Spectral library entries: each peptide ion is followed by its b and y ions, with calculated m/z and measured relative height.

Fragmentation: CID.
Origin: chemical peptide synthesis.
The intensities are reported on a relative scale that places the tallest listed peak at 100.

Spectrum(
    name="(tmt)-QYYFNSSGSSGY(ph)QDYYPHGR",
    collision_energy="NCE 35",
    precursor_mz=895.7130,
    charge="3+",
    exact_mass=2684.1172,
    m_z=np.array([315.161, 358.229, 369.199, 396.693, 454.206, 466.252, 518.236, 521.292, 629.315, 639.751, 668.261, 684.355, 711.777, 755.293, 783.804, 792.379, 827.320, 831.424, 870.836, 907.406, 927.858, 945.467, 1001.392, 1032.499, 1035.464, 1082.923, 1119.531, 1164.455, 1176.552, 1227.499, 1256.010, 1263.584, 1278.494, 1335.515, 1350.616, 1407.638, 1422.547, 1509.579, 1566.601, 1650.667, 1653.633, 1778.726]),
    abundance=np.array([3, 5, 5, 2, 3, 100, 7, 10, 60, 4, 13, 39, 16, 11, 15, 33, 13, 56, 39, 13, 11, 33, 9, 20, 17, 3, 24, 4, 20, 22, 15, 27, 5, 12, 15, 4, 5, 1, 3, 8, 3, 2]),
    assignment=["y5^2+", "b1", "y3", "y6^2+", "y7^2+", "y4", "y8^2+", "b2", "y5", "y9^2+", "y10^2+", "b3", "y11^2+", "y12^2+", "y13^2+", "y6", "y14^2+", "b4", "y15^2+", "y7", "y16^2+", "b5", "y17^2+", "b6", "y8", "y18^2+", "b7", "y19^2+", "b8", "b18^2+", "b19^2+", "b9", "y9", "y10", "b10", "b11", "y11", "y12", "y13", "b12", "y14", "b13"]
)

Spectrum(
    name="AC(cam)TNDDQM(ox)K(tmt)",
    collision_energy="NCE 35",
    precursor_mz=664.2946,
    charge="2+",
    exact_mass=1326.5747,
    m_z=np.array([232.075, 333.123, 376.276, 383.702, 441.215, 447.166, 498.237, 523.311, 548.761, 562.193, 628.776, 651.370, 677.220, 766.397, 805.278, 881.424, 952.314, 995.467, 1096.514]),
    abundance=np.array([9, 6, 60, 1, 1, 5, 7, 61, 100, 18, 39, 44, 9, 37, 7, 30, 13, 36, 31]),
    assignment=["b2", "b3", "y1", "y4^2+", "y5^2+", "b4", "y6^2+", "y2", "y7^2+", "b5", "y8^2+", "y3", "b6", "y4", "b7", "y5", "b8", "y6", "y7"]
)

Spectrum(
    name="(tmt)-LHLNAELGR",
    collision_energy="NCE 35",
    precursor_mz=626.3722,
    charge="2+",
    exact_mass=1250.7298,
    m_z=np.array([232.140, 343.254, 345.224, 354.224, 389.742, 454.264, 455.249, 474.267, 480.313, 510.806, 539.316, 545.304, 593.397, 659.347, 707.440, 772.431, 778.477, 907.520, 909.490, 1020.604, 1077.625]),
    abundance=np.array([2, 39, 53, 12, 17, 46, 16, 4, 37, 12, 10, 10, 27, 33, 17, 43, 13, 66, 100, 8, 20]),
    assignment=["y2", "b1", "y3", "b4^2+", "b5^2+", "b6^2+", "y8^2+", "y4", "b2", "b7^2+", "b8^2+", "y5", "b3", "y6", "b4", "y7", "b5", "b6", "y8", "b7", "b8"]
)

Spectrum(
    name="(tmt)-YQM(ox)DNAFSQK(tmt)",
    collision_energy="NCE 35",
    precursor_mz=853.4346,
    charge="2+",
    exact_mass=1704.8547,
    m_z=np.array([376.276, 393.234, 504.334, 521.292, 591.366, 668.328, 738.435, 783.354, 897.397, 923.515, 968.435, 1038.542, 1115.503, 1185.577, 1202.535, 1313.636, 1330.594]),
    abundance=np.array([17, 19, 11, 21, 25, 4, 17, 32, 4, 100, 8, 15, 11, 8, 4, 8, 6]),
    assignment=["y1", "b1", "y2", "b2", "y3", "b3", "y4", "b4", "b5", "y6", "b6", "y7", "b7", "y8", "b8", "y9", "b9"]
)